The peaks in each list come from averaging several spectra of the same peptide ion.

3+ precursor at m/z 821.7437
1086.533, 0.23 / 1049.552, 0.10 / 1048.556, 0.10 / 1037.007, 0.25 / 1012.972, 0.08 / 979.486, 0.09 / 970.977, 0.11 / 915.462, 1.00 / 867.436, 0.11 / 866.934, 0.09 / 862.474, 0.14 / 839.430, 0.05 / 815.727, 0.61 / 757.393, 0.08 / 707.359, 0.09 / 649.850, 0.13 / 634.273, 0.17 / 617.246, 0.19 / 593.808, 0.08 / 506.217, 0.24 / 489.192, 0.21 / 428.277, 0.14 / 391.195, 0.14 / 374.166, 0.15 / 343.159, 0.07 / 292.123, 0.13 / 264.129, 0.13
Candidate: QYVDQPGYVDLHWGMFVPAIK
Confidence in the match: firm, 99%
Theoretical neutral mass: 2462.2093 Da; Matched intensity: 94%; Bonds covered: 10 of 20
What each peak is:
428.277,y4
862.474,y8
1048.556,y9 +W
649.850,y11 2+ +LH
707.359,y12 2+ +D
866.934,y15 2+ +GYV
915.462,y16 2+ +P
979.486,y17 2+ +Q
1037.007,y18 2+ +D
1086.533,y19 2+ +V
292.123,b2 +QY
391.195,b3 +V
506.217,b4 +D
634.273,b5 +Q
970.977,y17-NH3 2+
374.166,b3-NH3
489.192,b4-NH3
617.246,b5-NH3
264.129,a2
815.727,parent-H2O 3+
343.159,int. VDQ
867.436,y15 2+ iso1
1049.552,y9 iso1

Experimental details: organism=Zea mays. Spectra were acquired by CID fragmentation.